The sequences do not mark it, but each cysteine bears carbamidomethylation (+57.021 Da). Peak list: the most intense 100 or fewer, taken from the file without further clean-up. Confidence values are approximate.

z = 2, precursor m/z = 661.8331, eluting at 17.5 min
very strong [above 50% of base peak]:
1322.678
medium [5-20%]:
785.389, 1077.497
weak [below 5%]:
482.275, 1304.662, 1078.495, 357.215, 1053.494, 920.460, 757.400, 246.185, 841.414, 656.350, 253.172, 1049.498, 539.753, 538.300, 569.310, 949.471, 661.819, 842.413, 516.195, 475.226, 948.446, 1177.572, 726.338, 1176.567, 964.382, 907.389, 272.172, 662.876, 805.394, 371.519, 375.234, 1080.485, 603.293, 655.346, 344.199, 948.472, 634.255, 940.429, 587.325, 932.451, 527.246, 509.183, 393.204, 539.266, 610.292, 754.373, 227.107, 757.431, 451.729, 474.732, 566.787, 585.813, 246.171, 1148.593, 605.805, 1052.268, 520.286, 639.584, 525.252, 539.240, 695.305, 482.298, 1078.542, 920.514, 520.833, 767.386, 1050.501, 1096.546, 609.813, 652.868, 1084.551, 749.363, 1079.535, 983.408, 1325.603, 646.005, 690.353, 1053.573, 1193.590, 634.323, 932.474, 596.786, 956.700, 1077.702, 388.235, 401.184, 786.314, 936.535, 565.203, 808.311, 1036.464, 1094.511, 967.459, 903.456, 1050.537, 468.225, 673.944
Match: IRPDSSEYEVK
Confidence in the match: confident
Chemical formula: C57H91N15O21 | Monoisotopic mass: 1321.6514 Da | Error: +0.2 ppm | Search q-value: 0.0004 | Residues whose order the peaks leave open: I1-R2, P3-D4
Annotation: 246.185 = y2, 253.172 = b2-NH3, 357.215 = y3-H2O, 375.234 = y3, 393.204 = b7++, 474.732 = b8++, 482.275 = b4, 520.286 = y4-H2O, 527.246 = y9++, 538.300 = y4, 569.310 = b5, 596.786 = y10-NH3++, 656.350 = b6, 754.373 = y6, 767.386 = b7-H2O, 785.389 = b7, 841.414 = y7, 842.413 = y7 isotope, 920.460 = a8, 948.446 = b8, 1036.464 = y9-NH3, 1049.498 = a9, 1050.501 = a9 isotope, 1053.494 = y9, 1077.497 = b9, 1078.495 = b9 isotope, 1176.567 = b10, 1177.572 = b10 isotope, 1322.678 = p

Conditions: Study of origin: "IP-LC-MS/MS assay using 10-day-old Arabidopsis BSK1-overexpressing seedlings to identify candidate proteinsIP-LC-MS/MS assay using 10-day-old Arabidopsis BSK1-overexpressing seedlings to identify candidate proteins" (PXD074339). Derived from Arabidopsis thaliana. The sample: material: seedlings; time: 10 days; extract: anti-GFP immunoprecipitation. The protein sample was treated with trypsin for digestion. The measurements used timsTOF Pro as the mass spectrometer and CID for fragmentation.